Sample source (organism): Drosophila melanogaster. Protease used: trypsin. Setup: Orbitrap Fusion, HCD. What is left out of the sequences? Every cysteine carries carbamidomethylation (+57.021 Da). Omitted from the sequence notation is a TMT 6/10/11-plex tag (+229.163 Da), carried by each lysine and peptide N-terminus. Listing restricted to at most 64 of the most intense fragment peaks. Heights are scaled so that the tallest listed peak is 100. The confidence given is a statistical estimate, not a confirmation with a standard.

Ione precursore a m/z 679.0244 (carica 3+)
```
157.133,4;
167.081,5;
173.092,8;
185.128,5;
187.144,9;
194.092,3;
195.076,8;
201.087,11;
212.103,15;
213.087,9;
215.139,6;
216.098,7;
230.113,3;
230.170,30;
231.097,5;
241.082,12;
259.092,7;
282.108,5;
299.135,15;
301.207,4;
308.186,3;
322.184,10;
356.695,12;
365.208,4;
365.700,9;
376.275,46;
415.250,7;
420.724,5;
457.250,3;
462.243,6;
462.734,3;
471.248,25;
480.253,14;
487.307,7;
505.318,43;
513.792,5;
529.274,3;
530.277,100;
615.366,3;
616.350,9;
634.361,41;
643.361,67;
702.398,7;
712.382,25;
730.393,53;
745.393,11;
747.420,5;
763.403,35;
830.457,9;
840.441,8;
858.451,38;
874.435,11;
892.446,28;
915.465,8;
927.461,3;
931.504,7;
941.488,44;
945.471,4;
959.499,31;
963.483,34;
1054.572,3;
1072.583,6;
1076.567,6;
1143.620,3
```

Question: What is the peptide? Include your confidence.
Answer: ANDLSQTLAEEEEK
Probability correct: 99%

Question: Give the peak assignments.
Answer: 530.277 b3 | 643.361 b4 | 730.393 b5 | 376.275 y1 | 941.488 b7-H2O | 505.318 y2 | 634.361 y3 | 858.451 b6 | 763.403 y4 | 963.483 y6 | 959.499 b7 | 230.170 whole tag | 892.446 y5 | 712.382 b5-H2O | 212.103 int QT-H2O | 241.082 int EE-H2O | 201.087 int AE | 745.393 y4-H2O | 874.435 y5-H2O | 830.457 a6 | 187.144 int TL-CO | 616.350 y3-H2O | 173.092 int AE-CO | 840.441 b6-H2O | 487.307 y2-H2O | 259.092 int EE | 216.098 int SQ | 415.250 b2 | 931.504 a7 | 702.398 a5 | 1072.583 b8 | 1076.567 y7 | 215.139 int TL | 231.097 int EE-CO | 185.128 int LA | 301.207 b1 | 945.471 y6-H2O | 157.133 int LA-CO | 1143.620 b9 | 615.366 a4 | 1054.572 b8-H2O | 230.113 int QT